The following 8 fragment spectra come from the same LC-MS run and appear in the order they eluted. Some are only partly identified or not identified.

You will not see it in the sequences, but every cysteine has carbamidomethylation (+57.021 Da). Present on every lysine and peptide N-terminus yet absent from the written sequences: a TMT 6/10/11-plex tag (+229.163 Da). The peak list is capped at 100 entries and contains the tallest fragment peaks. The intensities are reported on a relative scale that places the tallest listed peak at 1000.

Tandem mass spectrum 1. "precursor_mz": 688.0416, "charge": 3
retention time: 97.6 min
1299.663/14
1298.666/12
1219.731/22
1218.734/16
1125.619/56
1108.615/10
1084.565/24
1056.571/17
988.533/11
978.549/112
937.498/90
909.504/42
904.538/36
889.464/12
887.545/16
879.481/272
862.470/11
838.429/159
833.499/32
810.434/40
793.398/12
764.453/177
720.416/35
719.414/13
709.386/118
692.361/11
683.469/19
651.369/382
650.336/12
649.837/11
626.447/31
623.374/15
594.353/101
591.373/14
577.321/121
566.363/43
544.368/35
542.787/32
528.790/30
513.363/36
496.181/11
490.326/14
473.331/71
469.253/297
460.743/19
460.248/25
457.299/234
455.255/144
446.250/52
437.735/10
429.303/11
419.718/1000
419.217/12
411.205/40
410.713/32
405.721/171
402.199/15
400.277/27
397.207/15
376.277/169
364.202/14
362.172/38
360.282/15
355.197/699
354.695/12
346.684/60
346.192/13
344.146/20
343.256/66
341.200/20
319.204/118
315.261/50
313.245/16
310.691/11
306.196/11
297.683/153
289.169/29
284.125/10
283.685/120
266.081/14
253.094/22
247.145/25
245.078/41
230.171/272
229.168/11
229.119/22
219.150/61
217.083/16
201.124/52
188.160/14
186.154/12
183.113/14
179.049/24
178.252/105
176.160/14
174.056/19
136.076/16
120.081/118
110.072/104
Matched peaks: 376.277 -> y1 +K | 651.369 -> y3 +GW[Dioxidation] | 764.453 -> y4 +L | 879.481 -> y5 +D | 978.549 -> y6 +V | 1125.619 -> y7 +F | 343.256 -> b1 +I | 457.299 -> b2 +N | 594.353 -> b3 +H | 297.683 -> b3++ | 709.386 -> b4 +D | 355.197 -> b4++ | 838.429 -> b5 +E | 419.718 -> b5++ | 937.498 -> b6 +V | 469.253 -> b6++ | 1084.565 -> b7 +F | 542.787 -> b7++ | 1298.666 -> b9 +VD | 649.837 -> b9++ | 289.169 -> b3-NH3++ | 692.361 -> b4-NH3 | 346.192 -> b4-H2O++ | 346.684 -> b4-NH3++ | 410.713 -> b5-H2O++ | 411.205 -> b5-NH3++ | 460.248 -> b6-H2O++ | 460.743 -> b6-NH3++ | 315.261 -> a1 | 429.303 -> a2 | 566.363 -> a3 | 810.434 -> a5 | 909.504 -> a6 | 1056.571 -> a7 | 201.124 -> internal EV-CO | 217.083 -> internal DE-CO | 219.150 -> internal VF-CO | 229.119 -> internal EV | 245.078 -> internal DE | 247.145 -> internal VF | 253.094 -> internal HD | 344.146 -> internal DEV | 362.172 -> internal FVD | 496.181 -> internal NHDE | 110.072 -> Imm-H | 120.081 -> Imm-F | 230.171 -> whole tag | 650.336 -> b9++ iso1 | 1299.663 -> b9 iso1
ID: INHDEVFVDLGW[Dioxidation]K
Est. probability: 80%

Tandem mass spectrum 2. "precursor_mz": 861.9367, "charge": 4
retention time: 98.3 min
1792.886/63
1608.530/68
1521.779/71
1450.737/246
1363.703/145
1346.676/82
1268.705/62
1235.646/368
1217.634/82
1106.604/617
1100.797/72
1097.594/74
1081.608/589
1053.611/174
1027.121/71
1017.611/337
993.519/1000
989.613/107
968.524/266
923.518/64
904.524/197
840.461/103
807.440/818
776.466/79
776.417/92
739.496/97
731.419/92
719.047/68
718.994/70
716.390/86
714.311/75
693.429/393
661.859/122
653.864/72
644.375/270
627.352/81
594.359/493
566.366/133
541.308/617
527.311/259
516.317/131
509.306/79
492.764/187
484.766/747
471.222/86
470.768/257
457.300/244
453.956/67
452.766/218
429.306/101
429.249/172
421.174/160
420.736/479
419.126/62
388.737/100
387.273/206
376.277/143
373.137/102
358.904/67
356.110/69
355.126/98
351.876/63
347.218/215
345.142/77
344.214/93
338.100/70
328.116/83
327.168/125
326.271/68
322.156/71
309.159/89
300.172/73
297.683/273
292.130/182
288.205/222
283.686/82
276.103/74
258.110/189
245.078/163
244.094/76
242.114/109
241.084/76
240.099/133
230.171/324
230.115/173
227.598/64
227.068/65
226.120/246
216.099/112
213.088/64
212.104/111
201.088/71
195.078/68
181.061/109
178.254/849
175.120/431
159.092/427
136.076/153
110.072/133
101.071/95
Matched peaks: 175.120 -> y1 +R | 288.205 -> y2 +L | 387.273 -> y3 +V | 516.317 -> y4 +E | 644.375 -> y5 +Q | 807.440 -> y6 +Y | 993.519 -> y7 +W | 1106.604 -> y8 +L | 1235.646 -> y9 +E | 1363.703 -> y10 +Q | 1450.737 -> y11 +S | 1521.779 -> y12 +A | 344.214 -> b1 +N | 457.300 -> b2 +L | 594.359 -> b3 +H | 297.683 -> b3++ | 693.429 -> b4 +V | 347.218 -> b4++ | 492.764 -> b6++ +M[Dioxidation]Q | 1097.594 -> b7 +L | 661.859 -> b9++ +PQ | 776.417 -> b11++ +TQ | 627.352 -> y5-NH3 | 1217.634 -> y9-H2O | 1346.676 -> y10-NH3 | 429.306 -> a2 | 566.366 -> a3 | 201.088 -> internal EA | 212.104 -> internal QT-H2O | 216.099 -> internal SQ | 226.120 -> internal PQ | 227.068 -> internal DE-H2O | 230.115 -> internal QT | 240.099 -> internal QE-H2O | 244.094 -> internal QD | 245.078 -> internal DE | 258.110 -> internal QE | 292.130 -> internal YQ | 300.172 -> internal LW | 309.159 -> internal PQT-H2O | 327.168 -> internal PQT | 345.142 -> internal SQE | 355.126 -> internal QDE-H2O | 373.137 -> internal QDE | 421.174 -> internal YQE | 101.071 -> Imm-Q | 110.072 -> Imm-H | 136.076 -> Imm-Y | 159.092 -> Imm-W | 230.171 -> whole tag
ID: NLHVM[Dioxidation]QLPQTQQDEASQELWYQEVLR
Est. probability: 90%

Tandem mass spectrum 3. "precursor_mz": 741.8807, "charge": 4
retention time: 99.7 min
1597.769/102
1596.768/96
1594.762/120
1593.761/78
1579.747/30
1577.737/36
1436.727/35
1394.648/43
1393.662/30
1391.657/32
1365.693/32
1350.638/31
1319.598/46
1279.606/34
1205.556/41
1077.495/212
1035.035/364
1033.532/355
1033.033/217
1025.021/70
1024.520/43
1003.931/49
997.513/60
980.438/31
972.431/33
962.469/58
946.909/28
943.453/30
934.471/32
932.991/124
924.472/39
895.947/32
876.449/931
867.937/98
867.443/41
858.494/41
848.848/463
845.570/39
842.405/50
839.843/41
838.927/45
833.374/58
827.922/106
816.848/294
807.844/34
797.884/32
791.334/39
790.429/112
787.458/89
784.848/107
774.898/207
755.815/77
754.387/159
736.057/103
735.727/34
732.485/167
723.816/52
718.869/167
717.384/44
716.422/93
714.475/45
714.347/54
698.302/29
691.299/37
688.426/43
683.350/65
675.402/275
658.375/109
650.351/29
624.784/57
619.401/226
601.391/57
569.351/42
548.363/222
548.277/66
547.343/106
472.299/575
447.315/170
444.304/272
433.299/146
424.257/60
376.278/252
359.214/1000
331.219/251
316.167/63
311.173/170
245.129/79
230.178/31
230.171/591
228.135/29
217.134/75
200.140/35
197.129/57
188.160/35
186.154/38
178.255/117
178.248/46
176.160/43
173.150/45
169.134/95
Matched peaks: 376.278 -> y1 +K | 447.315 -> y2 +A | 548.363 -> y3 +T | 619.401 -> y4 +A | 732.485 -> y5 +L | 845.570 -> y6 +L | 359.214 -> b1 +E | 714.347 -> b4 +AM[Oxidation]H | 842.405 -> b5 +Q | 943.453 -> b6 +T | 698.302 -> b10++ | 755.815 -> b11++ +D | 791.334 -> b12++ +A | 848.848 -> b13++ +D | 946.909 -> b15++ +PV | 1003.931 -> b16++ +N | 601.391 -> y4-H2O | 714.475 -> y5-H2O | 650.351 -> b4-CH4SO | 839.843 -> b13-H2O++ | 331.219 -> a1 | 311.173 -> internal PVN | 424.257 -> internal PVNL | 230.171 -> whole tag
ID: EAM[Oxidation]HQTTM[Dioxidation]GMDADPVNLLLATAK
Est. probability: 45%
Also possible: EAM[Oxidation]HQTTMGM[Dioxidation]DADPVNLLLATAK (confidence 35%); EAMH[Oxidation]QTTM[Dioxidation]GMDADPVNLLLATAK (confidence 5%)

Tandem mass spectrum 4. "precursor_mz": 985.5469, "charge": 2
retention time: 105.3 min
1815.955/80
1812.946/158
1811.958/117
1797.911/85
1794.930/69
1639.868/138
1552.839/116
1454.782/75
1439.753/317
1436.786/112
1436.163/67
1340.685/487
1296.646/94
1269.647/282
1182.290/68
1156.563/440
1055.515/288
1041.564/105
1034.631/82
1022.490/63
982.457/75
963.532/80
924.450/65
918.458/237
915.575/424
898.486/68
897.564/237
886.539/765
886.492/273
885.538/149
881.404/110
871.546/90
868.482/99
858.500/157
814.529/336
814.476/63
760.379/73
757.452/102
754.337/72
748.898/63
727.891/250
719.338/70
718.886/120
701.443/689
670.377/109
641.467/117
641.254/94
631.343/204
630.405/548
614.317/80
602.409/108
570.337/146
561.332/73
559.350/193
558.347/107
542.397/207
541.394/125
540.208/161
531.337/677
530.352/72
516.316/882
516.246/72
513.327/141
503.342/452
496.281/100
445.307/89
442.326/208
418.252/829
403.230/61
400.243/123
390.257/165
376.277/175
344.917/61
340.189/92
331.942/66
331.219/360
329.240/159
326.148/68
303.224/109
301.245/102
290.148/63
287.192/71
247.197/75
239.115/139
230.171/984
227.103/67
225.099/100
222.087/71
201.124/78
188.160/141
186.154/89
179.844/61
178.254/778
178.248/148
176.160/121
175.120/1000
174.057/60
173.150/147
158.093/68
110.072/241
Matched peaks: 175.120 -> y1 +R | 290.148 -> y2 +D | 403.230 -> y3 +L | 516.316 -> y4 +L | 631.343 -> y5 +D | 760.379 -> y6 +E | 918.458 -> y8 +SA | 1055.515 -> y9 +H | 1156.563 -> y10 +T | 1269.647 -> y11 +L | 1340.685 -> y12 +A | 1439.753 -> y13 +V | 1552.839 -> y14 +I | 1639.868 -> y15 +S | 331.219 -> b1 +T | 418.252 -> b2 +S | 531.337 -> b3 +I | 630.405 -> b4 +V | 701.443 -> b5 +A | 814.529 -> b6 +L | 915.575 -> b7 +T | 570.337 -> b9++ +HS | 670.377 -> b11++ +AE | 1454.782 -> b12 +D | 727.891 -> b12++ | 898.486 -> b15++ +LLD | 158.093 -> y1-NH3 | 614.317 -> y5-NH3 | 400.243 -> b2-H2O | 513.327 -> b3-H2O | 897.564 -> b7-H2O | 1034.631 -> b8-H2O | 561.332 -> b9-H2O++ | 718.886 -> b12-H2O++ | 303.224 -> a1 | 390.257 -> a2 | 503.342 -> a3 | 602.409 -> a4 | 201.124 -> internal SI | 225.099 -> internal HS | 239.115 -> internal TH | 326.148 -> internal THS | 110.072 -> Imm-H | 230.171 -> whole tag
ID: TSIVALTHSAEDLLDR
Est. probability: 99%

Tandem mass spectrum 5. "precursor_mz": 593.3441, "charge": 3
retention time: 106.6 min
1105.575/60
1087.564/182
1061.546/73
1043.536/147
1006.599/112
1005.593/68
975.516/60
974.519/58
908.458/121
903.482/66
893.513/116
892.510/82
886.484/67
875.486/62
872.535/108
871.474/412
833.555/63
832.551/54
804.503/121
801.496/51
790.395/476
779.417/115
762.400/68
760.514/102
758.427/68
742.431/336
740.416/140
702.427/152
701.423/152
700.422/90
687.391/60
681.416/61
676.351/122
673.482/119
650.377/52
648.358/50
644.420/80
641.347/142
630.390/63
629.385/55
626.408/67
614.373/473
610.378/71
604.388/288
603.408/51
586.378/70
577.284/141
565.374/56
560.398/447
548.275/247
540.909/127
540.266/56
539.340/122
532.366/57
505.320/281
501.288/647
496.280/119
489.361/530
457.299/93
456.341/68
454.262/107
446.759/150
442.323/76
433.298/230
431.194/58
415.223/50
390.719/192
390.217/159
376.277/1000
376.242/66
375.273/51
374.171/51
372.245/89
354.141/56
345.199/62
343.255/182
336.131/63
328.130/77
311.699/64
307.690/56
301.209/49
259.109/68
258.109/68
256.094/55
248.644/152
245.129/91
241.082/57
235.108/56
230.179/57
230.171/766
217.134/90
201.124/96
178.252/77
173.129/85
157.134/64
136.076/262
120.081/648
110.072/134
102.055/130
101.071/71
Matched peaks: 376.277 -> y1 +K | 505.320 -> y2 +E | 604.388 -> y3 +V | 804.503 -> y5 +SI | 577.284 -> b2 +EW[Dioxidation] | 676.351 -> b3 +V | 790.395 -> b4 +N | 903.482 -> b5 +L | 974.519 -> b6 +A | 1061.546 -> b7 +S | 586.378 -> y3-H2O | 1043.536 -> b7-H2O | 648.358 -> a3 | 762.400 -> a4 | 875.486 -> a5 | 102.055 -> Imm-E | 230.171 -> whole tag | 975.516 -> b6 iso1
ID: EW[Dioxidation]VNLASIVEK
Est. probability: 90%

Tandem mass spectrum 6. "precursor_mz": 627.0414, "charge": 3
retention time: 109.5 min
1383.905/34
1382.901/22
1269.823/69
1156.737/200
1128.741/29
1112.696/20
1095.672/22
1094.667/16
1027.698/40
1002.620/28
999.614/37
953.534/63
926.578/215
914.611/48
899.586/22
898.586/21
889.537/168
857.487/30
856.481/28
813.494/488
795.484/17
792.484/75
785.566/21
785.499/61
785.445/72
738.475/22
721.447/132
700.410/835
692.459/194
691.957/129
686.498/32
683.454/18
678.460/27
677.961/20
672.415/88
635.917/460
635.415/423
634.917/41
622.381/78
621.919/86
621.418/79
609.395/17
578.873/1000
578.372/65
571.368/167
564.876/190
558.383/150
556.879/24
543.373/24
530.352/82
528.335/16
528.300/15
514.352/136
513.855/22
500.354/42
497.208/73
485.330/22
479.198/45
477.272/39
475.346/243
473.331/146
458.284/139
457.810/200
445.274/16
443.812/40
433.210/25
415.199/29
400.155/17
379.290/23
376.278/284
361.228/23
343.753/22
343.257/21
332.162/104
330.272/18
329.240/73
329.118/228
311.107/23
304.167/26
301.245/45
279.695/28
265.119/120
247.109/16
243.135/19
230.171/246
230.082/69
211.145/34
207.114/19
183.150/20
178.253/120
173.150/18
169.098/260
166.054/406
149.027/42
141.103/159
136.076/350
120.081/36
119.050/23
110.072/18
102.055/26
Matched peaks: 166.054 -> y1 +M[Oxidation] | 329.118 -> y2 +Y | 400.155 -> y3 +A | 497.208 -> y4 +P | 329.240 -> b1 +V | 686.498 -> b2 +K | 343.753 -> b2++ | 785.566 -> b3 +V | 914.611 -> b4 +E | 457.810 -> b4++ | 1027.698 -> b5 +L | 514.352 -> b5++ | 1156.737 -> b6 +E | 578.873 -> b6++ | 1269.823 -> b7 +I | 635.415 -> b7++ | 1382.901 -> b8 +L | 691.957 -> b8++ | 265.119 -> y2-CH4SO | 311.107 -> y2-H2O | 433.210 -> y4-CH4SO | 479.198 -> y4-H2O | 301.245 -> a1 | 1128.741 -> a6 | 332.162 -> internal PAY | 102.055 -> Imm-E | 136.076 -> Imm-Y | 230.171 -> whole tag | 635.917 -> b7++ iso1 | 692.459 -> b8++ iso1 | 1383.905 -> b8 iso1
ID: VKVELEILPAYM[Oxidation]
Est. probability: 99%

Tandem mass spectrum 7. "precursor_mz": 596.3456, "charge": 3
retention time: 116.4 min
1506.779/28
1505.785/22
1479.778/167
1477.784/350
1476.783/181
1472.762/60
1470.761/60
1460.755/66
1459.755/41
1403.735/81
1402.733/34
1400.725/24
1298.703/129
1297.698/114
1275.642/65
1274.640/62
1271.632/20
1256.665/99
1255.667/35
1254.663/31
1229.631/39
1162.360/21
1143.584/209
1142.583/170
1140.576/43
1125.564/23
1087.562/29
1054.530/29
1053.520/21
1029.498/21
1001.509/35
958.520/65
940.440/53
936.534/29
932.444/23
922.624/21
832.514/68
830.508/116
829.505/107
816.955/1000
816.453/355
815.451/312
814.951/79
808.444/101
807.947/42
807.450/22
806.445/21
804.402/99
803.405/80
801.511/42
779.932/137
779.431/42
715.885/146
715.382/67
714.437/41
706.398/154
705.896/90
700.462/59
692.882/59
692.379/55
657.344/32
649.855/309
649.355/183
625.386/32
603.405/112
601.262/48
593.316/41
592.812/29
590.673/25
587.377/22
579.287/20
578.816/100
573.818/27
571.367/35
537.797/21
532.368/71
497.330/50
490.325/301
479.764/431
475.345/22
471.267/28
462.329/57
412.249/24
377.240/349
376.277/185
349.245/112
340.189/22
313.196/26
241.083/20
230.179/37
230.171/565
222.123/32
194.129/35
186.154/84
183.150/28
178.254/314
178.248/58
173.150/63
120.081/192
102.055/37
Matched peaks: 376.277 -> y1 +K | 475.345 -> y2 +V | 532.368 -> y3 +G | 603.405 -> y4 +A | 958.520 -> y7 +FGE[Cation:Na] | 479.764 -> y7++ | 1087.562 -> y8 +E | 1297.698 -> y10 +PL | 649.355 -> y10++ | 705.896 -> y11++ +L | 377.240 -> b1 +F | 490.325 -> b2 +L | 587.377 -> b3 +P | 700.462 -> b4 +L | 829.505 -> b5 +E | 1255.667 -> b9 | 349.245 -> a1 | 462.329 -> a2 | 801.511 -> a5 | 590.673 -> p-NH3+++ | 340.189 -> internal PLE | 102.055 -> Imm-E | 120.081 -> Imm-F | 230.171 -> whole tag | 706.398 -> y11++ iso1 | 1298.703 -> y10 iso1
ID: FLPLEFGEAGVK plus a sodium ion in place of a proton (+21.982 Da), site not determined
Est. probability: 90%

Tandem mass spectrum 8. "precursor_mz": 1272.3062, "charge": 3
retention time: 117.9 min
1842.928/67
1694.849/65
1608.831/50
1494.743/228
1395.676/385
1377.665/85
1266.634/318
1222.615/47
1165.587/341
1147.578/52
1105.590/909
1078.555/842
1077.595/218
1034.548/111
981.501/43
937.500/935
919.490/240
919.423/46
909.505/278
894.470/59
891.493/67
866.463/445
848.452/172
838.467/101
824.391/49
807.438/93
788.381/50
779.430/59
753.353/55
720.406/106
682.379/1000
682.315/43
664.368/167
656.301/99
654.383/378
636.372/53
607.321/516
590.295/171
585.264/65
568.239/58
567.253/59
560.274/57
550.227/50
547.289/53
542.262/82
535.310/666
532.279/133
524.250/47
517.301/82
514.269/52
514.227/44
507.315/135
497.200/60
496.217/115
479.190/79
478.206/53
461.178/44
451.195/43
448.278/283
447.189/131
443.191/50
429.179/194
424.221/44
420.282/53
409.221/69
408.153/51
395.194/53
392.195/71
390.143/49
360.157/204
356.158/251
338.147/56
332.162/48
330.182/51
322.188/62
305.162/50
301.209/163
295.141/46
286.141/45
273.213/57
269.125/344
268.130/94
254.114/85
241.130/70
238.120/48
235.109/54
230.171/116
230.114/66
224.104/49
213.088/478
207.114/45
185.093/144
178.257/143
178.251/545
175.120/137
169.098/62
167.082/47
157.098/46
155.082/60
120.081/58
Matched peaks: 175.120 -> y1 +R | 322.188 -> y2 +F | 409.221 -> y3 +S | 607.321 -> y5 +PT | 720.406 -> y6 +L | 807.438 -> y7 +S | 894.470 -> y8 +S | 981.501 -> y9 +S | 1078.555 -> y10 +P | 1165.587 -> y11 +S | 1266.634 -> y12 +T | 1395.676 -> y13 +E | 1494.743 -> y14 +V | 1694.849 -> y16 +SL | 301.209 -> b1 +A | 448.278 -> b2 +F | 535.310 -> b3 +S | 682.379 -> b4 +F | 779.430 -> b5 +P | 866.463 -> b6 +S | 937.500 -> b7 +A | 1034.548 -> b8 +P | 1105.590 -> b9 +A | 305.162 -> y2-NH3 | 392.195 -> y3-NH3 | 590.295 -> y5-NH3 | 1147.578 -> y11-H2O | 1377.665 -> y13-H2O | 517.301 -> b3-H2O | 664.368 -> b4-H2O | 848.452 -> b6-H2O | 919.490 -> b7-H2O | 273.213 -> a1 | 420.282 -> a2 | 507.315 -> a3 | 654.383 -> a4 | 838.467 -> a6 | 909.505 -> a7 | 1077.595 -> a9 | 155.082 -> internal PG | 157.098 -> internal PS-CO | 167.082 -> internal PS-H2O | 169.098 -> internal AP | 185.093 -> internal PS | 207.114 -> internal FS-CO | 213.088 -> internal PD | 230.114 -> internal SAA | 235.109 -> internal FS | 268.130 -> internal TSP-H2O | 269.125 -> internal PGN | 286.141 -> internal TSP | 332.162 -> internal SFP | 356.158 -> internal PGNS | 360.157 -> internal PDF | 424.221 -> internal PSAPA | 443.191 -> internal PGNSS | 447.189 -> internal PDFS | 514.227 -> internal PGNSSA | 524.250 -> internal PAPGNS | 560.274 -> internal PDFSL | 120.081 -> Imm-F | 230.171 -> whole tag
ID: AFSFPSAPAPGNSSAAAPDFSLVETSPSSSLPTSFR via the M+1 peak
Est. probability: 99%

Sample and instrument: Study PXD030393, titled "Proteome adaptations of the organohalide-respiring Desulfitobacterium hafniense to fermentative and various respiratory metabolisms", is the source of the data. Taxon: Desulfitobacterium hafniense DCB-2. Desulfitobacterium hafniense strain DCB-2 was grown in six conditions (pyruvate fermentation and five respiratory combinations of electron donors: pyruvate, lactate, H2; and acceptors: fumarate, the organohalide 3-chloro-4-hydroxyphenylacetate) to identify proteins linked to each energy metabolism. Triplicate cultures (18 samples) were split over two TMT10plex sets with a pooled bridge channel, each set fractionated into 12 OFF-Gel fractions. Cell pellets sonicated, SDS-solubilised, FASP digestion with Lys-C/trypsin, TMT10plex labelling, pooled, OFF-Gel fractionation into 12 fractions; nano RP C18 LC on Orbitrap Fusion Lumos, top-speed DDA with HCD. Sample conditions: strain: DCB-2; material: cells; extract: OFF-Gel peptide fraction; fraction: 02. Digested with trypsin. Run on Orbitrap Fusion Lumos, fragmented with HCD.